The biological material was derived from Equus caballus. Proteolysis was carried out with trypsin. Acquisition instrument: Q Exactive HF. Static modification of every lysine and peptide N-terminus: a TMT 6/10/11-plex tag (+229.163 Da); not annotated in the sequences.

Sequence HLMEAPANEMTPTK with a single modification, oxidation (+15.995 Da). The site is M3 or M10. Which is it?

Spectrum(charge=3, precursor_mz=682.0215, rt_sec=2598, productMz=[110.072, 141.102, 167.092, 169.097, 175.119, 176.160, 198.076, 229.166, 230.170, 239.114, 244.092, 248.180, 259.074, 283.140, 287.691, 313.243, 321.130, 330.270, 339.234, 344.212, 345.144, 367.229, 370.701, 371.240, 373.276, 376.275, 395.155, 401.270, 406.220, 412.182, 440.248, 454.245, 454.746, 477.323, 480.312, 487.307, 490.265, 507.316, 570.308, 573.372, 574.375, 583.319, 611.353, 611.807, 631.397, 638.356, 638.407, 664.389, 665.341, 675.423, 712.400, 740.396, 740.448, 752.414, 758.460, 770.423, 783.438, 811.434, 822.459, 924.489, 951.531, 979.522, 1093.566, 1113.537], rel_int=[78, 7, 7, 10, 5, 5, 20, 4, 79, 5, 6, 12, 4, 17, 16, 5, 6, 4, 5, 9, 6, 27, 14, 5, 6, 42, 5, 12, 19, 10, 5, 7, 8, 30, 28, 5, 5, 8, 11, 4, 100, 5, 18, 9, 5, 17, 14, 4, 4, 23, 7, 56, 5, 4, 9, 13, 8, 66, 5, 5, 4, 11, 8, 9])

With the modification on M10 there is a fit to b5^2 at 406.220, b4 at 740.396 and b5 at 811.434; with it on M3 there is not. It is on M10, making the peptide HLMEAPANEM[Oxidation]TPTK.

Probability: 0.99
Labelled peaks: 376.28 (y1) | 477.32 (y2) | 574.38 (y3) | 287.69 (y3^2) | 675.42 (y4) | 822.46 (y5) | 367.23 (b1) | 480.31 (b2) | 611.35 (b3) | 740.40 (b4) | 370.70 (b4^2) | 811.43 (b5) | 406.22 (b5^2) | 454.75 (b6^2) | 979.52 (b7) | 490.27 (b7^2) | 1093.57 (b8) | 611.81 (b9^2) | 758.46 (y5-CH4SO) | 339.23 (a1) | 712.40 (a4) | 783.44 (a5) | 951.53 (a7) | 141.10 (internal AP-CO) | 169.10 (internal AP) | 244.09 (internal NE) | 283.14 (internal PAN) | 412.18 (internal PANE) | 110.07 (immonium H) | 230.17 (whole tag)